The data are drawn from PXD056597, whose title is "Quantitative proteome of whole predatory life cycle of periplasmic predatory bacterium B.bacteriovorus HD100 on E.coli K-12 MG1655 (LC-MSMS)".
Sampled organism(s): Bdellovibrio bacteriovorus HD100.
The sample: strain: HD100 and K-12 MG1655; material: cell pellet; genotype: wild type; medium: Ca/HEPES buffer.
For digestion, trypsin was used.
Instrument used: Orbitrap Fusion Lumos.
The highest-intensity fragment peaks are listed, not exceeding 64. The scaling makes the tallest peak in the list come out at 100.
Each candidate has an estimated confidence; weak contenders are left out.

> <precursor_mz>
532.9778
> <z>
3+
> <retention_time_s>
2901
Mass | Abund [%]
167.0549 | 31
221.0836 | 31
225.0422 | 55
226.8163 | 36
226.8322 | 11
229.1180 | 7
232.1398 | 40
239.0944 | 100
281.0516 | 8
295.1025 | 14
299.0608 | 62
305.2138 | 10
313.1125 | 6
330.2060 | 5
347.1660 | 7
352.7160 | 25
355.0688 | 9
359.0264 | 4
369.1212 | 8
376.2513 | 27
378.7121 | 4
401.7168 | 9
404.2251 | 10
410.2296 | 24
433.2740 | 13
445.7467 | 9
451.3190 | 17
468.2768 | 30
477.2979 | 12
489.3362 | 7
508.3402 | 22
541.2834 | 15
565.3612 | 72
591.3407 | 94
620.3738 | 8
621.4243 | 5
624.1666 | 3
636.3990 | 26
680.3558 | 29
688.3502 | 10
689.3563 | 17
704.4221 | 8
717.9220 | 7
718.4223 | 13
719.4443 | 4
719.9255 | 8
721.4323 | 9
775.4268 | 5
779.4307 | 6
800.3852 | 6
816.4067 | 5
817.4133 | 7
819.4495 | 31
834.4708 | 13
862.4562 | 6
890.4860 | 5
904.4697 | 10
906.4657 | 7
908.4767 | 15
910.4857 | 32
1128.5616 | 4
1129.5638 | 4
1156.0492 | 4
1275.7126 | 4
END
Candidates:
  [+304.2071]-ATNLDAAAGGK[+304.2071], secure, 99%
Molecular formula: C56[13C]14H119N15[15N]4O22 | Calculated monoisotopic mass: 1595.9128 Da | Precursor error: -0.8 ppm | Explained intensity: 28% | Species: Bdellovibrio bacteriovorus | Residues the ladder does not order: none
Annotation:
- cleaved tag, 305.2138
- b1, 376.2513
- y1, 451.3190
- b2, 477.2979
- y2, 508.3402
- y3, 565.3612
- b3, 591.3407
- y4, 636.3990
- b4, 704.4221
- b5, 819.4495
- b6, 890.4860
Looks chimeric with: [+304.2071]-YPDVQFHQTR (3+), giving y3 404.2251, y4 541.2834, b3 680.3558, y5 688.3502, y6 816.4067